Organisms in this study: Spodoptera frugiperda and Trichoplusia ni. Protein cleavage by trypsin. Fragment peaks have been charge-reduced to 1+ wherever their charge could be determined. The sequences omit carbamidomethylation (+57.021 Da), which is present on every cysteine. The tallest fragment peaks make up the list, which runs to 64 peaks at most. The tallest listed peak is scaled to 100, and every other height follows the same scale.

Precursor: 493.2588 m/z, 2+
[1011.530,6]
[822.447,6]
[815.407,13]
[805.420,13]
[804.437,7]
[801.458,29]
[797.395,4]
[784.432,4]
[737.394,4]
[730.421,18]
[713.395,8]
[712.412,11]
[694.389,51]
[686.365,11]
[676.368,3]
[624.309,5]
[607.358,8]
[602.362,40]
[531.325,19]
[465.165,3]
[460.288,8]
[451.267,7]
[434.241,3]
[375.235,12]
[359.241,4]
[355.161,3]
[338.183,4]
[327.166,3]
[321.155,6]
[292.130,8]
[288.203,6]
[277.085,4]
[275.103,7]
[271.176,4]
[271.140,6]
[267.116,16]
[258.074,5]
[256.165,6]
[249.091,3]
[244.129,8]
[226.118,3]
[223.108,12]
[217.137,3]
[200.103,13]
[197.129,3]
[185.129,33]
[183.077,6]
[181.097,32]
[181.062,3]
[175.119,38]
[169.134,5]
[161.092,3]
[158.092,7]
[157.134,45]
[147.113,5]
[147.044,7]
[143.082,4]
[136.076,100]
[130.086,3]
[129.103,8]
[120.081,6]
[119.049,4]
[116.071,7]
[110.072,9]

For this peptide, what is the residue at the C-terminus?
R (arginine).

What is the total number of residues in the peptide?
Residue count: 8.

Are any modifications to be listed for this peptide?
No, nothing to report.

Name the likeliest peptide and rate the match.
YQSGVLYR
Probability: 0.99

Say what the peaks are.
136.076 = immonium Y, 694.389 = y6, 175.119 = y1, 805.420 = y7-NH3, 607.358 = y5, 244.129 = SGV internal, 292.130 = b2, 804.437 = y7-H2O, 451.267 = y3, 158.092 = y1-NH3, 275.103 = b2-NH3, 321.155 = y2-NH3, 822.447 = y7, 338.183 = y2, 434.241 = y3-NH3, 226.118 = SGV-H2O internal

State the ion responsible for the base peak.
The peak at m/z 136.076 is immonium Y: the immonium ion of tyrosine.

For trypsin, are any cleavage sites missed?
Zero.